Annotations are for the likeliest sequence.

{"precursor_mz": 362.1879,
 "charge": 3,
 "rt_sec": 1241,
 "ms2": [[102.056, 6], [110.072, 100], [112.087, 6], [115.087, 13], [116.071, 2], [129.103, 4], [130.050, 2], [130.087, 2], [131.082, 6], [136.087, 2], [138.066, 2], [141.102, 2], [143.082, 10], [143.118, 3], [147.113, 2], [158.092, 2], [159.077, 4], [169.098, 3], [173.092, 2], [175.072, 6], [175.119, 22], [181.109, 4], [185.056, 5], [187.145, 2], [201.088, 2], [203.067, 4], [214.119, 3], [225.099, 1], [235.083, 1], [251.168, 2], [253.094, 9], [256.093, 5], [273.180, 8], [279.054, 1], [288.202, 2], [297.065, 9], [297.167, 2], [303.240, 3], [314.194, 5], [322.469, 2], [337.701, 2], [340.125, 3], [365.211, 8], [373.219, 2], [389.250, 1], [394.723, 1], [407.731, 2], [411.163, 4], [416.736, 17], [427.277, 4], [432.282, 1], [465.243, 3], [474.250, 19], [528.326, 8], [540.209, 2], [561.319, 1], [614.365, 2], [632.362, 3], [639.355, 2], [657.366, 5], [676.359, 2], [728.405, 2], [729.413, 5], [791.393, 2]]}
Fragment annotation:
110.072 → immonium H
175.119 → y1
474.250 → y8^2
416.736 → y7^2
253.094 → b2
528.326 → y4-NH3
273.180 → y4^2
175.072 → int. DS-CO
131.082 → int. SA-CO
102.056 → immonium E
112.087 → immonium R-NH3
657.366 → y5-NH3
185.056 → int. DS-H2O
314.194 → y2-NH3
203.067 → int. DS
159.077 → int. SA
427.277 → y3-NH3
411.163 → b4
465.243 → y8-H2O^2
340.125 → b3
201.088 → int. AE
728.405 → y6-NH3
373.219 → y6^2
407.731 → y7-H2O^2
158.092 → y1-NH3
540.209 → b5
173.092 → int. AE-CO
337.701 → y5^2
235.083 → b2-H2O
225.099 → a2
Peptide candidates:
1. HDSAETIRR (prob. 99%)
Molecular formula: C43H73N17O16 | Order not shown by the fragments: T6-R8

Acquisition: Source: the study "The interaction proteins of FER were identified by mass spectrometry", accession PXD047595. Material from Arabidopsis thaliana was analysed. Immunoprecipitation-mass spectrometry was used to identify proteins interacting with the receptor-like kinase FERONIA in Arabidopsis, using FER-GFP transgenic plants. A control pull-down was compared with FER-GFP pull-downs at 0 h and 6 h. Bead-bound IP proteins denatured in GdmCl, filter-aided (10 kDa) trypsin digestion, C18 StageTip desalting; nano-LC C18 90 min gradient on Q Exactive Plus, top-20 DDA HCD. Protease used: trypsin. The spectra come from Q Exactive Plus, and fragmentation was by HCD.